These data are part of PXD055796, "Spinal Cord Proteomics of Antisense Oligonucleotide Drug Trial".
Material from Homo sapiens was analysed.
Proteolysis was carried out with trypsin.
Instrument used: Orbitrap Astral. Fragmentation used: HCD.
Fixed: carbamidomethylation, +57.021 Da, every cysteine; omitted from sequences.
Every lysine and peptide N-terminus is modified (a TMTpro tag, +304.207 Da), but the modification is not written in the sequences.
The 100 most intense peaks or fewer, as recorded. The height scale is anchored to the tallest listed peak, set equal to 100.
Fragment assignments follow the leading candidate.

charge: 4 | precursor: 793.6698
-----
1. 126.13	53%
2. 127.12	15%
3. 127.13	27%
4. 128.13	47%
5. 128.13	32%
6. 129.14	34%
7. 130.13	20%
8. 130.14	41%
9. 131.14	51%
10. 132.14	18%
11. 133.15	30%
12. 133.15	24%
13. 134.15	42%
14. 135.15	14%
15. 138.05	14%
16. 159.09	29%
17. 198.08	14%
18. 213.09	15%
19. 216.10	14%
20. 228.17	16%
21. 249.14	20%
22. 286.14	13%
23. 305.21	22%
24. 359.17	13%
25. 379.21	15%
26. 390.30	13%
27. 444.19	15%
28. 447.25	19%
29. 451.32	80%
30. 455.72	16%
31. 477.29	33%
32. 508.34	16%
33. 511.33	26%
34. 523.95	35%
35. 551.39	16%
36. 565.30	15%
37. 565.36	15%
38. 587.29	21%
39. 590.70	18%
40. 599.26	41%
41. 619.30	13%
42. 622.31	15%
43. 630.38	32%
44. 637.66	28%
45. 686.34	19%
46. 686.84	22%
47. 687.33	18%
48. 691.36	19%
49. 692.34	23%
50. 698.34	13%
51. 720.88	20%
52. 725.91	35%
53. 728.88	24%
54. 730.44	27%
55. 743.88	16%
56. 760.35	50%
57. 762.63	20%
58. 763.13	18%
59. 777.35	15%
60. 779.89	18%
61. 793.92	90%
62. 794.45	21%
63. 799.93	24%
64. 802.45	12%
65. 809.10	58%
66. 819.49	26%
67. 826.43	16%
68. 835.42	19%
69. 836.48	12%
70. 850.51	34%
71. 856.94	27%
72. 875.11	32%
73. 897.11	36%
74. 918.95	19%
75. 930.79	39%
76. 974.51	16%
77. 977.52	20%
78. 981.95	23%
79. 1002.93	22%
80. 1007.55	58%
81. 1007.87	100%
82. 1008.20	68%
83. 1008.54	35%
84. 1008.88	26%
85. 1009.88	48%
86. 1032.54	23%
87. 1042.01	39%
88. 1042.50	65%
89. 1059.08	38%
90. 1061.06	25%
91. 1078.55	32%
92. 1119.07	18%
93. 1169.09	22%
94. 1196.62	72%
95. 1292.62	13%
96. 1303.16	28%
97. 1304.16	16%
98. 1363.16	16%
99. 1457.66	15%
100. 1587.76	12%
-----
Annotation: 126.13 is reporter, 127.12 is reporter, 127.13 is reporter, 128.13 is reporter, 128.13 is reporter, 129.14 is reporter, 130.13 is reporter, 130.14 is reporter, 131.14 is reporter, 132.14 is reporter, 133.15 is reporter, 133.15 is reporter, 134.15 is reporter, 135.15 is reporter, 305.21 is whole tag, 451.32 is y1, 565.30 is b2, 622.31 is b10^2, 686.34 is b11^2, 686.84 is b11^2 iso1, 819.49 is y5, 1042.01 is b18^2, 1042.50 is b18^2 iso1
Leading candidate: MEGGGAEVHAQLPSLEGDLR(+0.98)GPDVK (outside chance) / MEGGGAEVHAQ(+0.98)LPSLEGDLRGPDVK (outside chance)
These differ only in where the modification sits.
Measured neutral mass: 3170.650 Da